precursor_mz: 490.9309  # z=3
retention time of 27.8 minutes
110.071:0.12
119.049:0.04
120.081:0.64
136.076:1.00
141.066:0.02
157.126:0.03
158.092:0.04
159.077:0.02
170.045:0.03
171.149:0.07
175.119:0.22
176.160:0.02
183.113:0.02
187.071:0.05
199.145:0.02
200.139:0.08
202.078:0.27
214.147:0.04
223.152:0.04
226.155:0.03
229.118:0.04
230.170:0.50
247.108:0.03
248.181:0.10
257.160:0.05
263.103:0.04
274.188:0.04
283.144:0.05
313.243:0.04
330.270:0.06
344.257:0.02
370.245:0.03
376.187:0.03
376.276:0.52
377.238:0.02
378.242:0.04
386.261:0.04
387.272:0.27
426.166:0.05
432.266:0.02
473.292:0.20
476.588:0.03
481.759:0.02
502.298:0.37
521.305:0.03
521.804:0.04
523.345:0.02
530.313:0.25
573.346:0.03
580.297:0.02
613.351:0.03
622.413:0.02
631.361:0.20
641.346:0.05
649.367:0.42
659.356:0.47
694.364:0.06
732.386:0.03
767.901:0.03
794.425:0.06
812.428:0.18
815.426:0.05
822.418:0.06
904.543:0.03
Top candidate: K[TMT6plex]DGEYFDLVR (confidence 0.99)
Formula: C64[13C]4H104N15[15N]O20; Explained intensity: 71%; Backbone bonds with an ion: 8 of 9; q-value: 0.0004; Neutral mass: 1469.771 Da; Order taken from the database: K1-D2
Identified fragments:
110.071:0.12 <?>
119.049:0.04 <?>
120.081:0.64 <imm(F)>
136.076:1.00 <imm(Y)>
141.066:0.02 <?>
157.126:0.03 <?>
158.092:0.04 <y1-NH3>
159.077:0.02 <int. GE-CO>
170.045:0.03 <?>
171.149:0.07 <?>
175.119:0.22 <y1>
176.160:0.02 <?>
183.113:0.02 <?>
187.071:0.05 <int. GE>
199.145:0.02 <?>
200.139:0.08 <?>
202.078:0.27 <?>
214.147:0.04 <?>
223.152:0.04 <?>
226.155:0.03 <?>
229.118:0.04 <int. DL>
230.170:0.50 <cleaved tag>
247.108:0.03 <?>
248.181:0.10 <?>
257.160:0.05 <y2-NH3>
263.103:0.04 <int. FD>
274.188:0.04 <y2>
283.144:0.05 <?>
313.243:0.04 <?>
330.270:0.06 <a1>
344.257:0.02 <?>
370.245:0.03 <y3-NH3>
376.187:0.03 <int. FDL>
376.276:0.52 <?>
377.238:0.02 <?>
378.242:0.04 <?>
386.261:0.04 <?>
387.272:0.27 <y3>
426.166:0.05 <int. YFD>
432.266:0.02 <?>
473.292:0.20 <b2>
476.588:0.03 <?>
481.759:0.02 <?>
502.298:0.37 <y4>
521.305:0.03 <?>
521.804:0.04 <?>
523.345:0.02 <?>
530.313:0.25 <b3>
573.346:0.03 <?>
580.297:0.02 <?>
613.351:0.03 <?>
622.413:0.02 <?>
631.361:0.20 <y5-H2O>
641.346:0.05 <b4-H2O>
649.367:0.42 <y5>
659.356:0.47 <b4>
694.364:0.06 <?>
732.386:0.03 <?>
767.901:0.03 <?>
794.425:0.06 <y6-H2O>
812.428:0.18 <y6>
815.426:0.05 <?>
822.418:0.06 <b5>
904.543:0.03 <?>

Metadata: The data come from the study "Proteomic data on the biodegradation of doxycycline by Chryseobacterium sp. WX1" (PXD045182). The sample was prepared from Chryseobacterium sp. P567. Recorded for this sample: strain: WX1; material: cells; time: 24 h; medium: doxycycline degradation medium. Digestion was done with trypsin. Acquisition: HCD on Orbitrap Exploris 480.